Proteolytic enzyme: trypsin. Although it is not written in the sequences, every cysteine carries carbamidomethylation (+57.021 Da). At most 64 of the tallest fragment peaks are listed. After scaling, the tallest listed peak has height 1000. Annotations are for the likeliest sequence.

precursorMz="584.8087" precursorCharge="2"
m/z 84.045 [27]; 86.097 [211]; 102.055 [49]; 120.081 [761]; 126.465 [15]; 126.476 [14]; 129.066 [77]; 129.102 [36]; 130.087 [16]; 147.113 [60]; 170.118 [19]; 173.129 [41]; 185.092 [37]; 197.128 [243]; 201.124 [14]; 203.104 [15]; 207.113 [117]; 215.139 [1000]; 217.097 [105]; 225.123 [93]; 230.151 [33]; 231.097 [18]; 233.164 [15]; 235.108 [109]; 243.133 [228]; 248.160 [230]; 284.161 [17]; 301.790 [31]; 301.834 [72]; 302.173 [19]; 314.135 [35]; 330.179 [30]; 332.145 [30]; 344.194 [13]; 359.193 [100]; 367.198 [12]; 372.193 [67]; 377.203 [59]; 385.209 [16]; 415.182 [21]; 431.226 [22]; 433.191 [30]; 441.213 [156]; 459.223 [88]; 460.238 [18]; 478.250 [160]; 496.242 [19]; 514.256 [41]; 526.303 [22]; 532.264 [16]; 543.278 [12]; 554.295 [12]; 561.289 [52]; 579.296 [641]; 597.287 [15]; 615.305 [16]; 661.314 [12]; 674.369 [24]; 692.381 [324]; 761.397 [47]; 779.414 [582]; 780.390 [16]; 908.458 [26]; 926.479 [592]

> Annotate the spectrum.
147.113 (y1) | 248.160 (y2) | 377.203 (y3) | 478.250 (y4) | 579.296 (y5) | 692.381 (y6) | 779.414 (y7) | 926.479 (y8) | 243.133 (b2) | 129.102 (y1-H2O) | 130.087 (y1-NH3) | 230.151 (y2-H2O) | 359.193 (y3-H2O) | 460.238 (y4-H2O) | 561.289 (y5-H2O) | 674.369 (y6-H2O) | 761.397 (y7-H2O) | 225.123 (b2-H2O) | 372.193 (b3-H2O) | 459.223 (b4-H2O) | 102.055 (a1) | 215.139 (a2) | 173.129 (internal SI-CO) | 185.092 (internal TT-H2O) | 201.124 (internal SI) | 203.104 (internal TT) | 207.113 (internal FS-CO) | 217.097 (internal FS-H2O) | 231.097 (internal TE) | 235.108 (internal FS) | 314.135 (internal TTE-H2O) | 332.145 (internal TTE) | 433.191 (internal TTET) | 84.045 (E-H2O immonium) | 86.097 (L/I immonium) | 120.081 (F immonium)

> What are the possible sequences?
EIFSITTETK
Reliability: near certain, 99%
Close rivals: -

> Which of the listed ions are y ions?
y1, y2, y3, y4, y5, y6, y7 and y8.

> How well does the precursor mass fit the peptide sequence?
Referenced to the computed m/z of 584.8084, the error is +0.5 ppm.

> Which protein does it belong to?
BTB domain-containing protein (SMACR_07310, A0A8S8ZHR1), residues 317 to 326.